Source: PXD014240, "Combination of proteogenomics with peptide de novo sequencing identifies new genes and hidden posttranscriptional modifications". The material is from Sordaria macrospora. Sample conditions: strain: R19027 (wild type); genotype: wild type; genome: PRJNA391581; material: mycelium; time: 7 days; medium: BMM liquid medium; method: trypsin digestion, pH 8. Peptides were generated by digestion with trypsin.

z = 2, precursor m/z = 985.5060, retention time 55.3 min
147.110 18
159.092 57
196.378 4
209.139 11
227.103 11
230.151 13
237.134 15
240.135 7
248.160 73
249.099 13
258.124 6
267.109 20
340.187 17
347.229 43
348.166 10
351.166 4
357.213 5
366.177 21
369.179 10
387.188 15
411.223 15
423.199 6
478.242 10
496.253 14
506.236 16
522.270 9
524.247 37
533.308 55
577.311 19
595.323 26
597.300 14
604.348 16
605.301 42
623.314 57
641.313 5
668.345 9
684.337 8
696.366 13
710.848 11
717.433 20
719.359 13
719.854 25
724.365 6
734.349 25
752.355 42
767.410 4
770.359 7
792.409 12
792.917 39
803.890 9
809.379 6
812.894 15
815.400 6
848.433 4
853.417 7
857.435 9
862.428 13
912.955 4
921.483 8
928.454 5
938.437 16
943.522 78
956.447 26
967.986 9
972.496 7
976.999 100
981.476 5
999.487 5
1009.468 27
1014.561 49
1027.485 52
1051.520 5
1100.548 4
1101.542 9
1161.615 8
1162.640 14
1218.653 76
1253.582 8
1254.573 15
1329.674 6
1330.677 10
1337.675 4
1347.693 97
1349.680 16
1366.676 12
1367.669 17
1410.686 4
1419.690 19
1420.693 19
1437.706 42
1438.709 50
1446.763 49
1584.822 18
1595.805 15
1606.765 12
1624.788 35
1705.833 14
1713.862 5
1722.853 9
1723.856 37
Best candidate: EKEHVEGFAPELAWVTK
Est. probability: 99%
Mods: none | Molecular formula: C91H136N22O27 | Calculated mass: 1968.9945 Da | Bond coverage: 12 of 16 | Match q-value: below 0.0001 | Protein match: Proline--tRNA ligase (SMACR_01158, A0A8S8ZFQ8) | Protein's organism: Sordaria macrospora
Peaks accounted for: 248.160 = y2, 347.229 = y3, 533.308 = y4, 604.348 = y5, 717.433 = y6, 943.522 = y8, 1014.561 = y9, 1218.653 = y11, 1347.693 = y12, 1446.763 = y13, 792.409 = y14 2+, 387.188 = b3, 524.247 = b4, 623.314 = b5, 752.355 = b6, 809.379 = b7, 956.447 = b8, 1027.485 = b9, 1253.582 = b11, 1366.676 = b12, 1437.706 = b13, 719.359 = b13 2+, 1722.853 = b15, 1329.674 = y12-H2O, 1330.677 = y12-NH3, 240.135 = b2-H2O, 369.179 = b3-H2O, 506.236 = b4-H2O, 605.301 = b5-H2O, 734.349 = b6-H2O, 938.437 = b8-H2O, 1009.468 = b9-H2O, 1419.690 = b13-H2O, 710.848 = b13-NH3 2+, 1606.765 = b14-NH3, 1705.833 = b15-NH3, 853.417 = b15-NH3 2+, 230.151 = a2, 496.253 = a4, 595.323 = a5, 724.365 = a6, 928.454 = a8, 999.487 = a9, 976.999 = prec-NH3 2+, 209.139 = int(HV-CO), 227.103 = int(PE), 237.134 = int(HV), 249.099 = int(EH-H2O), 258.124 = int(AW), 267.109 = int(EH), 340.187 = int(PEL), 348.166 = int(EHV-H2O), 366.177 = int(EHV), 411.223 = int(APEL), 423.199 = int(HVEG), 597.300 = int(PELAW), 159.092 = Imm-W, 1367.669 = b12 M+1, 1420.693 = b13-H2O M+1, 1438.709 = b13 M+1